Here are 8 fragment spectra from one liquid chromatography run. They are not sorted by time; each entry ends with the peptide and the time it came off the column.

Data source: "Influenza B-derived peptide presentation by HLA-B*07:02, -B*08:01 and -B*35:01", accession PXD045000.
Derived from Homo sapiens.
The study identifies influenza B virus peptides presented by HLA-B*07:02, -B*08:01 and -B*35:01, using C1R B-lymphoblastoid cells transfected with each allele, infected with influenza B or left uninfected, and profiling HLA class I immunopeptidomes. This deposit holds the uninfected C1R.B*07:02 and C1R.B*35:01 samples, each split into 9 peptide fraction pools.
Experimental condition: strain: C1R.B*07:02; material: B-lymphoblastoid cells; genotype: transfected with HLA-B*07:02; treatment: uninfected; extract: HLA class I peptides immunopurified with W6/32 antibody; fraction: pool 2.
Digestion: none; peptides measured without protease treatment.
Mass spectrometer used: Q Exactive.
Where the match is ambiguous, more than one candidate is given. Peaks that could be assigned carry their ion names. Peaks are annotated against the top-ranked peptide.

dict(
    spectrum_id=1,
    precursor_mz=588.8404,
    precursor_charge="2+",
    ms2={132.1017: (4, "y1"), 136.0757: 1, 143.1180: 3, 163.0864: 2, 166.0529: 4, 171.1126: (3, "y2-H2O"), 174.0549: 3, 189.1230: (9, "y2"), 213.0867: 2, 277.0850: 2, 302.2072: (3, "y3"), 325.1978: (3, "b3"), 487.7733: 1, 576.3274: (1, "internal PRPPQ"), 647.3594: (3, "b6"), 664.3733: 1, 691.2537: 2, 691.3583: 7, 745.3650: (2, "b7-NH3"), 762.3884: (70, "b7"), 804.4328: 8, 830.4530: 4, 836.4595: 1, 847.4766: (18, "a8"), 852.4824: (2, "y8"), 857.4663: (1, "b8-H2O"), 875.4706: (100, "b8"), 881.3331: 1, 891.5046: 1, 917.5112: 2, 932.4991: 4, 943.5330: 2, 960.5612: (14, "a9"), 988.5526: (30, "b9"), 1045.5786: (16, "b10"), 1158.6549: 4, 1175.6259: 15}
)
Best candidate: APRPPQDLIGL (prob. 99%)
Elution time: 51.4 minutes

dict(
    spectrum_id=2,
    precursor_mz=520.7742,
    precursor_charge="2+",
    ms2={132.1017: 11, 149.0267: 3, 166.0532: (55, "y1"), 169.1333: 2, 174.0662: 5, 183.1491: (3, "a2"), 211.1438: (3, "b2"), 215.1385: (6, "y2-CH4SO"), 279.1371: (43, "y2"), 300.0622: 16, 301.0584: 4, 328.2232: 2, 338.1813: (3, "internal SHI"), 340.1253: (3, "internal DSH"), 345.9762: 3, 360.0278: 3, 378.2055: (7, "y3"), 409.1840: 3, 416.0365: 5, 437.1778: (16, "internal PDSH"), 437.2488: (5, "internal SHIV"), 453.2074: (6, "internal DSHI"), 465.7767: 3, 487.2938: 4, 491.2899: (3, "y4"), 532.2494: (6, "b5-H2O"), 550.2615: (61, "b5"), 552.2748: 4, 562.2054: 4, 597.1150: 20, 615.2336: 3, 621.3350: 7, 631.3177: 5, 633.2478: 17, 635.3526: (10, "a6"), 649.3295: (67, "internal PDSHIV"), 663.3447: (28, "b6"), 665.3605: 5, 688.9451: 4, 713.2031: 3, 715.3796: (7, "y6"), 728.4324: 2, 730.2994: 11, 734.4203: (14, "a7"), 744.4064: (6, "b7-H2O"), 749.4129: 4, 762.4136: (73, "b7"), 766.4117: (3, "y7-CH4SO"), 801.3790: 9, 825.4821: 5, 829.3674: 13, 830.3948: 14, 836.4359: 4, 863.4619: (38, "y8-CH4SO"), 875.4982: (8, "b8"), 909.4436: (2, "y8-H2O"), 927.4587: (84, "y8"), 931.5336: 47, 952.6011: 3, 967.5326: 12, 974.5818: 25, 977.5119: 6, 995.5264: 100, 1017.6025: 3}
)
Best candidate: IPDSHIVLM[Oxidation] (prob. 99%)
Elution time: 41.2 minutes

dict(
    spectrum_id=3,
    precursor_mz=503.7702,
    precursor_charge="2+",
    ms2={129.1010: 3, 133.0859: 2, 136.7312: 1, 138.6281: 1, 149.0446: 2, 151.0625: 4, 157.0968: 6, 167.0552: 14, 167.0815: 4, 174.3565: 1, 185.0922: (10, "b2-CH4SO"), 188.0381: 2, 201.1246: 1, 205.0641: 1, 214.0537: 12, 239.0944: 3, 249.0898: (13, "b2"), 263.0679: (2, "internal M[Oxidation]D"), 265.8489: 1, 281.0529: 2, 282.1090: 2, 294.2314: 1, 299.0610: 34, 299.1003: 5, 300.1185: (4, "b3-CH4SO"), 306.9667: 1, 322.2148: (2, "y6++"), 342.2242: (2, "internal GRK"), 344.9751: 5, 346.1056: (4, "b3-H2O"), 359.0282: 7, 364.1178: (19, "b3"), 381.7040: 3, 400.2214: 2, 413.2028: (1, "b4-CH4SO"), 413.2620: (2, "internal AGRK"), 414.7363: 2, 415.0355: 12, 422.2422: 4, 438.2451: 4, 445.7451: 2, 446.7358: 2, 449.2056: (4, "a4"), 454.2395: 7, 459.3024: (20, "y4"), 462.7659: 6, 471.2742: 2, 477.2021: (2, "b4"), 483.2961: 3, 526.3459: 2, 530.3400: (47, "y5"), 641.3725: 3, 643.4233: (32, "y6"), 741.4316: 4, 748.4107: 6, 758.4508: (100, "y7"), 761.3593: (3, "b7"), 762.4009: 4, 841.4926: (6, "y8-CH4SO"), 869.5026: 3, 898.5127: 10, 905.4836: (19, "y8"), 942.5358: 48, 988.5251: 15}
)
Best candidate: TM[Oxidation]DLAGRKV (prob. 99%)
Elution time: 21.0 minutes

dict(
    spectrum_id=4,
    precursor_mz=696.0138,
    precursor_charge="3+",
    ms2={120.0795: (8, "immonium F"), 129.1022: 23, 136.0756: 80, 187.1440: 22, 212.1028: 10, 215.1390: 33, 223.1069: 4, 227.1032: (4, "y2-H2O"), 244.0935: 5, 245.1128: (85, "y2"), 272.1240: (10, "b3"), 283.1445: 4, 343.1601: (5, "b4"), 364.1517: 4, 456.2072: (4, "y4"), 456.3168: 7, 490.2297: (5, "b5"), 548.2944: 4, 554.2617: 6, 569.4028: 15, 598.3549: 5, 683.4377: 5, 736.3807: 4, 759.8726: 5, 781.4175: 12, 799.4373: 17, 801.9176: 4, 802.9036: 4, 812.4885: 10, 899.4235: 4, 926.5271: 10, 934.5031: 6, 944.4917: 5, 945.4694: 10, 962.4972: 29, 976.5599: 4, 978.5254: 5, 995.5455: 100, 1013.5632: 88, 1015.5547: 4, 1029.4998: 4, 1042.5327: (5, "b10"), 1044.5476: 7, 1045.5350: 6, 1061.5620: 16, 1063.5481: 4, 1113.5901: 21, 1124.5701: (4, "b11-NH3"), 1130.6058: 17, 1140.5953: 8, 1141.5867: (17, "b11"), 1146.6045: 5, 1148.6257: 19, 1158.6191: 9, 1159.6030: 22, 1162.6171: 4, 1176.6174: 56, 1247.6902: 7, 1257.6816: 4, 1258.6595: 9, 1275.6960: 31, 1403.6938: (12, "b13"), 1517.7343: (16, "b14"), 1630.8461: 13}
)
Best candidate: GDVAFVKHSTVFDNLPNPE (prob. 99%)
Elution time: 51.6 minutes

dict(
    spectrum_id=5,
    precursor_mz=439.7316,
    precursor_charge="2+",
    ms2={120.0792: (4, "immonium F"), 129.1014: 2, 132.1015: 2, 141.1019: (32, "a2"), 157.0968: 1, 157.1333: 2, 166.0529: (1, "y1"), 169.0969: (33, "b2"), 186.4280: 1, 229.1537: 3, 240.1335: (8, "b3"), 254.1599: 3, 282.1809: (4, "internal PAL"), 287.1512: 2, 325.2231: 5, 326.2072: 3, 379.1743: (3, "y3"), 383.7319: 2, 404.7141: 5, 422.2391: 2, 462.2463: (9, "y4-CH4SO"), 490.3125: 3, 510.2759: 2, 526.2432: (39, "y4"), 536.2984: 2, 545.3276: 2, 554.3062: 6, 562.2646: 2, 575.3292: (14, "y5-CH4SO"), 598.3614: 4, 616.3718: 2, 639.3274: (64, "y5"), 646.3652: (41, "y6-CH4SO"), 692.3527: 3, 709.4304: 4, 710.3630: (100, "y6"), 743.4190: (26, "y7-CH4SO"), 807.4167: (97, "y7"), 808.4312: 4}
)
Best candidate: APALFRGM[Oxidation] (prob. 99%)
Elution time: 33.7 minutes

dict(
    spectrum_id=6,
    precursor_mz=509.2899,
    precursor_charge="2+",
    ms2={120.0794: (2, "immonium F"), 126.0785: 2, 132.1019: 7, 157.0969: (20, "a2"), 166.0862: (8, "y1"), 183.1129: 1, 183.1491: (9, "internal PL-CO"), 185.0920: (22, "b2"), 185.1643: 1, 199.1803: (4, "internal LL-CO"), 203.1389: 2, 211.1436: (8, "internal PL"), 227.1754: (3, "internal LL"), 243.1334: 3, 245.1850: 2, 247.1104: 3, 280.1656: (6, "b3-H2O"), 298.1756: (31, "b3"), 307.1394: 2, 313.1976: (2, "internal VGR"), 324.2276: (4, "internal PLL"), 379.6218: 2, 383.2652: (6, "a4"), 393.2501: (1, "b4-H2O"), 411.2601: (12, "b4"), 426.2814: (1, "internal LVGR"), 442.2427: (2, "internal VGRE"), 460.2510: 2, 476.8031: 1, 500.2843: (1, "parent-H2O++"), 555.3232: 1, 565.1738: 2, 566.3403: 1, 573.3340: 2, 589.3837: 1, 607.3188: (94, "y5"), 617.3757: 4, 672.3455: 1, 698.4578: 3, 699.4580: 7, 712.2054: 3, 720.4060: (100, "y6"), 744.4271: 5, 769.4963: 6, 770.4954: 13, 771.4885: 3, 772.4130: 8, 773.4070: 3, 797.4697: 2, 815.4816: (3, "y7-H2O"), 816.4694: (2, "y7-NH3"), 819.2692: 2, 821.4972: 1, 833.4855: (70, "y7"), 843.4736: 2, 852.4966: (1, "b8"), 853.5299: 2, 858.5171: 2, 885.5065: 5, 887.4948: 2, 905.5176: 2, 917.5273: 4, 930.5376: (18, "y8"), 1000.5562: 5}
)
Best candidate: SPLLVGREF (prob. 99%)
Elution time: 47.2 minutes

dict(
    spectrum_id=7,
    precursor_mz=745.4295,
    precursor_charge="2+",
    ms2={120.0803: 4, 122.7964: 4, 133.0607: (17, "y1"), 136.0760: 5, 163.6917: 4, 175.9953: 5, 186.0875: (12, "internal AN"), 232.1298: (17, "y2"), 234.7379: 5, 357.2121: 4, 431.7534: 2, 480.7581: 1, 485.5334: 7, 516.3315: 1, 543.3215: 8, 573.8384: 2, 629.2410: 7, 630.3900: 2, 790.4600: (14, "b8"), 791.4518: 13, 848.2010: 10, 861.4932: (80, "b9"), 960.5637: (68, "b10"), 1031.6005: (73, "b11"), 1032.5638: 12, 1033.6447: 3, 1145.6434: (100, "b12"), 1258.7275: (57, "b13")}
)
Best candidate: LAGLHANIAVANIVN (prob. 99%)
Elution time: 53.9 minutes

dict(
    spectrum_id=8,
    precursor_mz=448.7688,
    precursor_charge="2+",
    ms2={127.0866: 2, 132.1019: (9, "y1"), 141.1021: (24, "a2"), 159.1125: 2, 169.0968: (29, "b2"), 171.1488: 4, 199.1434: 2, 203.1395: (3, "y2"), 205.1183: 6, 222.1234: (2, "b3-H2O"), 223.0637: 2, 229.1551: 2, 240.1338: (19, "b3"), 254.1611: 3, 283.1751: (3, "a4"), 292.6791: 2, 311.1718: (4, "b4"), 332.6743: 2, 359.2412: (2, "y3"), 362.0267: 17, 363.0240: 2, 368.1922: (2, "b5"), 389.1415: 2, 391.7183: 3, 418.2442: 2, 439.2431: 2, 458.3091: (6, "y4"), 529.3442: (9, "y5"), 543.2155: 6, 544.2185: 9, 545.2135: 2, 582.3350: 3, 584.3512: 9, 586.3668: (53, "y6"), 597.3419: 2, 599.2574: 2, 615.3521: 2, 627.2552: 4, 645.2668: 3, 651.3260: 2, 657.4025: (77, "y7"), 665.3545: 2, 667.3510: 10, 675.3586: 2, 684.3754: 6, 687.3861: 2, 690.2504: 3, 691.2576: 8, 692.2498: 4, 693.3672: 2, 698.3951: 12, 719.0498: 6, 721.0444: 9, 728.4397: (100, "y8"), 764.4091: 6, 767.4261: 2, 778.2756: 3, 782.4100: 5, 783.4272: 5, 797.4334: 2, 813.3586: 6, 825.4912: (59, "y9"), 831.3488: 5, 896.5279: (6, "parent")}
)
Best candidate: APAAGAVRAL (prob. 95%)
Elution time: 29.8 minutes